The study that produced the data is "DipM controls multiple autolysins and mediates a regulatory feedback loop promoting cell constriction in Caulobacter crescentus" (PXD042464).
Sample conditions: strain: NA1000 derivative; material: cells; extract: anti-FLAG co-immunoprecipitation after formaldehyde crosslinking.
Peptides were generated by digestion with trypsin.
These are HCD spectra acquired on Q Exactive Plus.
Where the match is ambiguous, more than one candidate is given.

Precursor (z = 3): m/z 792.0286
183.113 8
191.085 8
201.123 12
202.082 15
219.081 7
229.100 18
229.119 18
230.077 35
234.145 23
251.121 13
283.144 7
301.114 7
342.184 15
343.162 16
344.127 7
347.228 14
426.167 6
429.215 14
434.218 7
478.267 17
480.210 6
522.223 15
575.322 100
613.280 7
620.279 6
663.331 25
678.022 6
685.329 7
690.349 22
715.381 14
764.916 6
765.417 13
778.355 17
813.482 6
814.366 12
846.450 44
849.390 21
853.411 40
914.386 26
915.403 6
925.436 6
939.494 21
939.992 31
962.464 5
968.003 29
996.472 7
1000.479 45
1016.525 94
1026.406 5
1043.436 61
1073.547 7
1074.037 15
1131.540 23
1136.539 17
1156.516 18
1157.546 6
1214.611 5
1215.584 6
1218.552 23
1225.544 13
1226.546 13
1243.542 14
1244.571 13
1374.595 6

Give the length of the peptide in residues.
21 residues in total.

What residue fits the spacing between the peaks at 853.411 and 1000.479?
gap=147.068; residue=phenylalanine (F); residue mass=147.068

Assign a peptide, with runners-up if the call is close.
{"NDAGVREGDEISMFYDPMISK": "near certain"}

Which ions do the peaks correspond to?
y2 234.15, y3 347.23, y4 478.27, y5 575.32, y6 690.35, y7 853.41, y8 1000.48, y10 1218.55, b2 230.08, b3 301.11, b9 914.39, b10 1043.44, b10++ 522.22, b11 1156.52, b12 1243.54, b13 1374.60, b10-NH3 1026.41, b12-H2O 1225.54, b12-H2O++ 613.28, a2 202.08, int(IS-H2O) 183.11, int(SM-CO) 191.09, int(IS) 201.12, int(SM) 219.08, int(PM) 229.10, int(PMI) 342.18, int(DPM) 344.13, int(FYD) 426.17, int(PMIS) 429.22, b12-H2O isotope 1226.55
Apparently also in the isolation window: LDNPGWYVRPTLIADTQAGMR (3+), giving b2 229.12, b3 343.16, y4 434.22, y7 778.36, y8 849.39